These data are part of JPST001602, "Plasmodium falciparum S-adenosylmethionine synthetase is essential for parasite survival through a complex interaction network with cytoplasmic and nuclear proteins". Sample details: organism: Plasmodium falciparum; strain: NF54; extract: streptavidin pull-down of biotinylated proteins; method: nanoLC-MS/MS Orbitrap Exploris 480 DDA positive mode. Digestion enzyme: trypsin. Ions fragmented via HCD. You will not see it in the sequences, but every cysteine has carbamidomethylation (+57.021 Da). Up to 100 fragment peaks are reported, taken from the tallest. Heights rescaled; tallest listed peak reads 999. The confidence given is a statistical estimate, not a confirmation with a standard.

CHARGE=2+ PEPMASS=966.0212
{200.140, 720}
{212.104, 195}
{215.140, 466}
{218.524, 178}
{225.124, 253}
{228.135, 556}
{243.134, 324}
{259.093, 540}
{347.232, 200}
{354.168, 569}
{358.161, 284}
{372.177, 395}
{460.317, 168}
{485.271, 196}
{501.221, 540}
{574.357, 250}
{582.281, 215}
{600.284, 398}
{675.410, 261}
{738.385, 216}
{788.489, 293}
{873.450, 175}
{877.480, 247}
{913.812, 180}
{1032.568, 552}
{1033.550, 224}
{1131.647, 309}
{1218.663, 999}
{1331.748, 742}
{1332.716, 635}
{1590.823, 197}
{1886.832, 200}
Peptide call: ELEEVISVEDITNISLK [99%]
Modified residues: none; Elemental formula: C84H143N19O32; Bond coverage: 12 of 16; Observed mass: 1930.028 Da
Annotated peaks:
* 200.140 = internal NI-28
* 215.140 = a2
* 225.124 = b2-18
* 228.135 = internal NI
* 243.134 = b2
* 259.093 = internal EE
* 347.232 = y3
* 354.168 = b3-18
* 358.161 = internal EEV
* 372.177 = b3
* 460.317 = y4
* 501.221 = b4
* 574.357 = y5
* 582.281 = b5-18
* 600.284 = b5
* 675.410 = y6
* 788.489 = y7
* 1032.568 = y9
* 1131.647 = y10
* 1218.663 = y11
* 1331.748 = y12